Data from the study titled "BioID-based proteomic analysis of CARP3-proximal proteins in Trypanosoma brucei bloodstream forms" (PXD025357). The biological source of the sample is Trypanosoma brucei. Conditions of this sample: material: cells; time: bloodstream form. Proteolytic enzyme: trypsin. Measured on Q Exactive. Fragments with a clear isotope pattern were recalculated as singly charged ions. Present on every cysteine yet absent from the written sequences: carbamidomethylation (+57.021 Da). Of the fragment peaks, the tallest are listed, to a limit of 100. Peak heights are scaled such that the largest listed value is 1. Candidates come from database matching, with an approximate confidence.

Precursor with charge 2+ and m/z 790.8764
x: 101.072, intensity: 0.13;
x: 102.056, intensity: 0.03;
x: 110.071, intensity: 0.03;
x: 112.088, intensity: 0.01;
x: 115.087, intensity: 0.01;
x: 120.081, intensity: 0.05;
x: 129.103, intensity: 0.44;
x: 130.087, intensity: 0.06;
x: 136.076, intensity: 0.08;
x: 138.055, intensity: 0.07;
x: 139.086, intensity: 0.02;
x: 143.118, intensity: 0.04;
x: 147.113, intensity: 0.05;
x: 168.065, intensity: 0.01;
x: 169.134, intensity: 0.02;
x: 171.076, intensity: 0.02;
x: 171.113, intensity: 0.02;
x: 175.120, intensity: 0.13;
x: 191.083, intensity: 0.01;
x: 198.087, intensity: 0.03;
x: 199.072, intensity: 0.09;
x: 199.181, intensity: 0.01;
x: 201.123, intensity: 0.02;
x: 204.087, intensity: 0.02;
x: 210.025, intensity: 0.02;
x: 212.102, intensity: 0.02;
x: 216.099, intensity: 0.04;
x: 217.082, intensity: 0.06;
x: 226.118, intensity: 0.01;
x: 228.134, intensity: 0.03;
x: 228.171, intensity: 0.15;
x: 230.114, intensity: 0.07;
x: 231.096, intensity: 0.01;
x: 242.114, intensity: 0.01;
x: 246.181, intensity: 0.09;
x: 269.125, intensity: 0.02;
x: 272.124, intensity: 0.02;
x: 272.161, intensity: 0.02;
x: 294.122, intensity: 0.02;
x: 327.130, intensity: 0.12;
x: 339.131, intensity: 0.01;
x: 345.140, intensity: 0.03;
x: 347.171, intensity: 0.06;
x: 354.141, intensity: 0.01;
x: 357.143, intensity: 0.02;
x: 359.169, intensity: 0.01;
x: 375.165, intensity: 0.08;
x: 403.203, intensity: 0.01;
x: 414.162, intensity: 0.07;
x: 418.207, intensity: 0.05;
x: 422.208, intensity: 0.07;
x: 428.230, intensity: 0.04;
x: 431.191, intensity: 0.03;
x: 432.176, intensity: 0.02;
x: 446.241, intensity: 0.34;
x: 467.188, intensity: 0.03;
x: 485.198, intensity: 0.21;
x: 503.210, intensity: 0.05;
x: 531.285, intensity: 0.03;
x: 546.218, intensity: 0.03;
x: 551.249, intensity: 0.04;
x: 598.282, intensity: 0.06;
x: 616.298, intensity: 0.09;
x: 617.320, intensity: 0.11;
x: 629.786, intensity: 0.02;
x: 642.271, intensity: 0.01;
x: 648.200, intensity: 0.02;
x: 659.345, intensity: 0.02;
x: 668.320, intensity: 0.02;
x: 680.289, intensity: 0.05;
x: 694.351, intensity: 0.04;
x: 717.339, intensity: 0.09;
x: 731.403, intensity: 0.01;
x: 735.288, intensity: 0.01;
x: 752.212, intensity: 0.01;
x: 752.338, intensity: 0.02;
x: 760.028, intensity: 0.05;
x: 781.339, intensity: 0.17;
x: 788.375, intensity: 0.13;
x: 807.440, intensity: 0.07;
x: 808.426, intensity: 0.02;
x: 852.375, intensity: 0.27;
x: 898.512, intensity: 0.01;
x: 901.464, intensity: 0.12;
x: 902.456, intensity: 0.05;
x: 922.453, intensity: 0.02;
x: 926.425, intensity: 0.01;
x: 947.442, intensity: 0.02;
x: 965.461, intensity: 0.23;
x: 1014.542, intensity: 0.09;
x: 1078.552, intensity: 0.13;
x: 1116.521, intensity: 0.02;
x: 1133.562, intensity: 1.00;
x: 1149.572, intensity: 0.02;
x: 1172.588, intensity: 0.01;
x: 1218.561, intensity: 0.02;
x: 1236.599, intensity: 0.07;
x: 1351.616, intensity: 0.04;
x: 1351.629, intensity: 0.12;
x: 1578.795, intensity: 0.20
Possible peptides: {"DTQSAILATEEM(ox)QK": "99%"}
Mods: oxidation on M12
Calculated monoisotopic mass: 1579.7400 Da
Error: -1.1 ppm
Cleavages seen: 11 of 13
Protein's organism: Trypanosoma brucei
Measured neutral mass: 1579.738 Da
Annotation:
101.072 Imm-Q
102.056 Imm-E
129.103 y1-H2O
130.087 y1-NH3
147.113 y1
199.072 b2-H2O
217.082 b2
272.161 int. SAI
327.130 b3-H2O
345.140 b3
414.162 b4-H2O
422.208 y3
432.176 b4
485.198 b5-H2O
503.210 b5
551.249 y4
598.282 b6-H2O
616.298 b6
680.289 y5
717.339 y6-CH4SO
781.339 y6
788.375 y7-CH4SO
852.375 y7
901.464 b9
947.442 y8-H2O
965.461 y8
1014.542 y9-CH4SO
1078.552 y9
1149.572 y10
1236.599 y11